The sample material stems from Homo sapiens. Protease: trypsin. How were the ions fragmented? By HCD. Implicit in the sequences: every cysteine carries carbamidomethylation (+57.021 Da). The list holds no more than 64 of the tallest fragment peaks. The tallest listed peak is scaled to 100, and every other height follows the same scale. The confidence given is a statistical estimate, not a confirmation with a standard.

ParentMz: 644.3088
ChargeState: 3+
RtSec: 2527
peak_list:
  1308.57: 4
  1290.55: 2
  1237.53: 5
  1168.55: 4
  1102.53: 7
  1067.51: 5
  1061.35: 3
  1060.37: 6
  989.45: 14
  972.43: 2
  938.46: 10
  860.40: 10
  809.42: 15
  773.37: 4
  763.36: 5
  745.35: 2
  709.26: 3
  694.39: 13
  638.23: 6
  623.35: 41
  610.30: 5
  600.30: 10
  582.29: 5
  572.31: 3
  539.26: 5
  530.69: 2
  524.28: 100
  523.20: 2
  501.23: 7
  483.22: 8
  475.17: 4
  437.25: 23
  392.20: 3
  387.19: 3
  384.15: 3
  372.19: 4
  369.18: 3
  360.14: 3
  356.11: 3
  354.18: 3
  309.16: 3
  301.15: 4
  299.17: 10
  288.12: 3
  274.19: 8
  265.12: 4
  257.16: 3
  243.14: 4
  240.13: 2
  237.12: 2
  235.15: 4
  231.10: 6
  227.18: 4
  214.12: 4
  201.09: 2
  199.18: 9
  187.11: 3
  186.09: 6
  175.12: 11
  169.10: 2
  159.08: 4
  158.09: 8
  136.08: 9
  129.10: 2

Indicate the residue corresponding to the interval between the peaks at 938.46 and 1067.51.
The gap amounts to 129.05; the matching residue is glutamate (E) at residue mass 129.04.

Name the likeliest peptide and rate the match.
1. GGVSAEVYTEEDAVSYVR | very high

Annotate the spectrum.
524.28: y4
623.35: y5
437.25: y3
809.42: y7
694.39: y6
175.12: y1
938.46: y8
600.30: b7
136.08: imm Y
483.22: b6-H2O
274.19: y2
158.09: y1-NH3
501.23: b6
231.10: TE internal
582.29: b7-H2O
1237.53: b12
763.36: b8
1067.51: y9
214.12: b3
301.15: b4
475.17: TEED internal
159.08: SA internal
1168.55: y10
1308.57: b13
372.19: b5
265.12: YT internal
187.11: VS internal
288.12: SAE internal
387.19: VSAE internal
257.16: y2-NH3
360.14: TEE internal
572.31: a7
354.18: b5-H2O
237.12: YT-CO internal
745.35: b8-H2O
1290.55: b13-H2O
169.10: VS-H2O internal
523.20: YTEE internal
201.09: AE internal

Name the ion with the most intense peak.
The peak at m/z 524.28 belongs to y4, i.e. the last 4 residues (SYVR), charge 1+.

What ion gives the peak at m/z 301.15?
The ion at m/z 301.15 is b4, corresponding to the first 4 residues (GGVS), charge 1+.

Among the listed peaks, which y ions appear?
y1, y2, y3, y4, y5, y6, y7, y8, y9 and y10.

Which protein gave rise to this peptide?
cAMP-dependent protein kinase type I-beta regulatory subunit (PRKAR1B, P31321), residues 98 to 115.